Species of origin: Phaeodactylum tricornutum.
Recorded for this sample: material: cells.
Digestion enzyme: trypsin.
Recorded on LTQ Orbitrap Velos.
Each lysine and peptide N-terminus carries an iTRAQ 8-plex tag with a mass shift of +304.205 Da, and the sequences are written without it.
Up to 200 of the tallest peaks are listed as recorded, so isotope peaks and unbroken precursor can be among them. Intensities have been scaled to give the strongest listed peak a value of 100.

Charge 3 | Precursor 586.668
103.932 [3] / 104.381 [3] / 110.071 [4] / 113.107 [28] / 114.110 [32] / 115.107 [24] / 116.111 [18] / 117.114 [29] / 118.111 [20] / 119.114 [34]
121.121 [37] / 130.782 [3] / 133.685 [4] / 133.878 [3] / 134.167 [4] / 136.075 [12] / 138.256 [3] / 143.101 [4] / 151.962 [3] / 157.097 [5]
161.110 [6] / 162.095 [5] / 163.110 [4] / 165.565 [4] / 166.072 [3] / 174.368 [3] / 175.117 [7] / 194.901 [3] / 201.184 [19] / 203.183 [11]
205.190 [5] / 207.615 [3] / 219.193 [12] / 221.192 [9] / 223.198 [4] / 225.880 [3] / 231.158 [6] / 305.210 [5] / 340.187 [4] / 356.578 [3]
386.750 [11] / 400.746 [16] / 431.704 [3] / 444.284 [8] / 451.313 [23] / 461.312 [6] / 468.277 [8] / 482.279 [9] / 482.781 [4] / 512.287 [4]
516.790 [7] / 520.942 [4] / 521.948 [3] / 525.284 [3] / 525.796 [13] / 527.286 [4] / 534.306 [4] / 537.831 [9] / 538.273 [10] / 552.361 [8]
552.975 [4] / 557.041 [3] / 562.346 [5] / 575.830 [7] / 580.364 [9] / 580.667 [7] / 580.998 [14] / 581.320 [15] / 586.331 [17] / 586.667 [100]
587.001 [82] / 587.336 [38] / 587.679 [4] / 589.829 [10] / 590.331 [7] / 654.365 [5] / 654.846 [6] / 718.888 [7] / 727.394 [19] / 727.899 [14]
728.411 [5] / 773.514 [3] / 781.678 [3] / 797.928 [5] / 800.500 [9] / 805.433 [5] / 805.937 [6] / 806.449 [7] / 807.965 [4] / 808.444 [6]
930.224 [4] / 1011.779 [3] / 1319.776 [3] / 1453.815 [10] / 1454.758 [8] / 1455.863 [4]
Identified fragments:
113.107	reporter
114.110	reporter
115.107	reporter
116.111	reporter
117.114	reporter
118.111	reporter
119.114	reporter
121.121	reporter
136.075	imm. Y
231.158	b1++
305.210	cleaved tag
340.187	internal PLE
400.746	b4++
451.313	y1
461.312	b1
482.279	b5++
482.781	b5++ isotope
516.790	b6-H2O++
525.796	b6++
562.346	y2-H2O
580.364	y2
580.667	p-H2O+++
580.998	p-NH3+++
581.320	b7-NH3++
586.667	p+++
587.001	p+++ isotope
587.336	p+++ 2nd isotope
589.829	b7++
590.331	b7++ isotope
800.500	b4
Proposed peptide: RPLEYSQEK
Probability: 98%
Theoretical neutral mass: 1756.9933 Da
Bond coverage: 6 of 8
Taxon: Phaeodactylum tricornutum